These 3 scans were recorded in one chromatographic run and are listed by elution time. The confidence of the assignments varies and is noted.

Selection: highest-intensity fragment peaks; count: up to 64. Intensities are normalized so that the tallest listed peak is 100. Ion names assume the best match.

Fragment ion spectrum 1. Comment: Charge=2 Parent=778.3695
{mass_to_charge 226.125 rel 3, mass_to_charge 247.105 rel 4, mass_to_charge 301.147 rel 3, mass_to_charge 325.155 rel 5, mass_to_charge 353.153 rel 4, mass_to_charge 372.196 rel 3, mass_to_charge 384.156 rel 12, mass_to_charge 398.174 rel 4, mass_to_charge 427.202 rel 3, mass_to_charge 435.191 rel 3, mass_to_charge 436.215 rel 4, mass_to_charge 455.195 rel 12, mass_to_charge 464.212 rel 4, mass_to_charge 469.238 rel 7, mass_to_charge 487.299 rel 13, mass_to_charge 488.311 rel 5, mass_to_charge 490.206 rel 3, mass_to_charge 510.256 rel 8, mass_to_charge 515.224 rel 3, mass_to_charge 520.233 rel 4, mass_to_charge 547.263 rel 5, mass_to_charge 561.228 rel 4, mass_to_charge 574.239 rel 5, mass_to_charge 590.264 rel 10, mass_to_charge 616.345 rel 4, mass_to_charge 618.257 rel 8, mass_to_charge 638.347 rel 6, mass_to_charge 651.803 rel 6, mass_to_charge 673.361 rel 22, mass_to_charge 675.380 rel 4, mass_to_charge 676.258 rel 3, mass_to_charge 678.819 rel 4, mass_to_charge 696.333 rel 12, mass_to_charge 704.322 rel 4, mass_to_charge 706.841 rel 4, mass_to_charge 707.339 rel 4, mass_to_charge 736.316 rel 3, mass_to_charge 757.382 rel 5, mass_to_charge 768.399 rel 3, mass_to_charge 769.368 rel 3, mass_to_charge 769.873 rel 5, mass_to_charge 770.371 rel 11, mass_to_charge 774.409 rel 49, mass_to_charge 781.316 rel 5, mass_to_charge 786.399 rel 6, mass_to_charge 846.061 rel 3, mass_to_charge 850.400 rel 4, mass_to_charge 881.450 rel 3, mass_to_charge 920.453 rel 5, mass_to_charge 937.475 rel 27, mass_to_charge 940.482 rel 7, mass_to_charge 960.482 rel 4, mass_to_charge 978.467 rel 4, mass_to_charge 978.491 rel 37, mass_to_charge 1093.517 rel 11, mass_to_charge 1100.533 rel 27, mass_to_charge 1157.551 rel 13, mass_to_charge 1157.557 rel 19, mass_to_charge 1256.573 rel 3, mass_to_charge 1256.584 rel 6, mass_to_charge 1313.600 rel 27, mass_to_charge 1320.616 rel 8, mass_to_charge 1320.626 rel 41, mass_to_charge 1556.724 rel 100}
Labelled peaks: none made
Sequence: no reliable match

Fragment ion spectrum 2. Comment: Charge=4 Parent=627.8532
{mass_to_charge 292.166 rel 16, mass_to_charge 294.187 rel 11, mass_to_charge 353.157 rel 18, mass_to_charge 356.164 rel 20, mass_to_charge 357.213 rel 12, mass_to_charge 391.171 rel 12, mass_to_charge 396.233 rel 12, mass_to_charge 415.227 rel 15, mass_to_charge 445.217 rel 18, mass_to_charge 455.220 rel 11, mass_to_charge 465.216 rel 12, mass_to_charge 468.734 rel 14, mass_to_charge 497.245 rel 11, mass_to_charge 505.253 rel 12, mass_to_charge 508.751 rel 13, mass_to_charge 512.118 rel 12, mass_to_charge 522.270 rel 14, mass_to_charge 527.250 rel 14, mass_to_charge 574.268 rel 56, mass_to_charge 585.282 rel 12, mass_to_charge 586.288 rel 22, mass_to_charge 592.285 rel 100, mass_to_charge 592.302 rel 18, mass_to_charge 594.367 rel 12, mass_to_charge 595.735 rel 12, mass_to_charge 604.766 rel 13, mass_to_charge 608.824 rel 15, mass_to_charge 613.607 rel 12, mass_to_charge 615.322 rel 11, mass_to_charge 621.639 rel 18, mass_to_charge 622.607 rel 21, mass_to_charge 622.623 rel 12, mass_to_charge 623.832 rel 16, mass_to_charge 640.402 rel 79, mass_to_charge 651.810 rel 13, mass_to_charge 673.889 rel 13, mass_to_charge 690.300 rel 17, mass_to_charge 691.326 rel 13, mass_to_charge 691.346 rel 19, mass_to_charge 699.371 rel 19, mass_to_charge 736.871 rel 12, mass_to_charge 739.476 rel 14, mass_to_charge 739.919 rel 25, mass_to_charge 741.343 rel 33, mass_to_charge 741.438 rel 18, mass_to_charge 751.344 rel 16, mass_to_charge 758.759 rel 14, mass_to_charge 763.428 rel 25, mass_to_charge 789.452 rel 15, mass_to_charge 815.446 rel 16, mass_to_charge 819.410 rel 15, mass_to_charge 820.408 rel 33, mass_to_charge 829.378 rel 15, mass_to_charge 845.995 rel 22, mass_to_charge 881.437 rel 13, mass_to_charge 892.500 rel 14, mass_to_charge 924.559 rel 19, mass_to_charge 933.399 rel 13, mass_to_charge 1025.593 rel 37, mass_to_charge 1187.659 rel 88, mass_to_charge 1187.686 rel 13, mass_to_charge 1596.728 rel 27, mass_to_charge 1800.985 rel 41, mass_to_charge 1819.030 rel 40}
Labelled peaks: none made
Sequence: not identified

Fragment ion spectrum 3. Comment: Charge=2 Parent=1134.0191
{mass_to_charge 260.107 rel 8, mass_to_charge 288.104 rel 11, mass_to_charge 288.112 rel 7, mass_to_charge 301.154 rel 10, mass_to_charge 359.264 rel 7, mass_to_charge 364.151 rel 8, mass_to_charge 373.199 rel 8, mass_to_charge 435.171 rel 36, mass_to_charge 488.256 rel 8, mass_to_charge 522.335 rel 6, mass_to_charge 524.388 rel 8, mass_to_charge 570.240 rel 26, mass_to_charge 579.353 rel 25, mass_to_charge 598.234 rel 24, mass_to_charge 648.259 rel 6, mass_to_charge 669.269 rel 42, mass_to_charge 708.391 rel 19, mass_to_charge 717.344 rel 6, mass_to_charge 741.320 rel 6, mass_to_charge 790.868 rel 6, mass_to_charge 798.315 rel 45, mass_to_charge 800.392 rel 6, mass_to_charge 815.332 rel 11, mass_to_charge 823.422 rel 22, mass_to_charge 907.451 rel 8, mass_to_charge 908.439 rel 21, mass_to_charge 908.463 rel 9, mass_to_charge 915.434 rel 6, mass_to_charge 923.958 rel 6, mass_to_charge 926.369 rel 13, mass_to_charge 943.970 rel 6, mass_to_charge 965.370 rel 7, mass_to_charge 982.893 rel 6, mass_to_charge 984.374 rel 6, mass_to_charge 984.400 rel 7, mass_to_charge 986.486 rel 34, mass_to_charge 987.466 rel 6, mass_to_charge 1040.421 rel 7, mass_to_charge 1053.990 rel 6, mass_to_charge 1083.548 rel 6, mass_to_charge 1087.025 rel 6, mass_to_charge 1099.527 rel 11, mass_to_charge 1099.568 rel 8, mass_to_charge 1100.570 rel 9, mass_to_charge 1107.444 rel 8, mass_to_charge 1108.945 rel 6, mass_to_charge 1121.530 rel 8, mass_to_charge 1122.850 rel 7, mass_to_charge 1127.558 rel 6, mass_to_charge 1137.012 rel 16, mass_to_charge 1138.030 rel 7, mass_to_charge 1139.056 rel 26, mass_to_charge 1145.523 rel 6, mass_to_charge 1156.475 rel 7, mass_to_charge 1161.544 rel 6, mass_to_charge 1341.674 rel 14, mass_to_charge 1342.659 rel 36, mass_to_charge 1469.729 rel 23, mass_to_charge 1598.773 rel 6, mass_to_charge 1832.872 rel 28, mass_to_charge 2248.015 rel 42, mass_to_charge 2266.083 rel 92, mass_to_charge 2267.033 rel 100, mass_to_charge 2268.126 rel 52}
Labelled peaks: none made
Sequence: unassigned

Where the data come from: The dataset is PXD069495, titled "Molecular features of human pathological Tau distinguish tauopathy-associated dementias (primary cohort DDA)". Sample organism: Homo sapiens. Experimental condition: material: cerebral cortex; clinical group: Alzheimer disease; extract: sarkosyl-insoluble fraction. Digested with trypsin. Instrument = timsTOF Pro.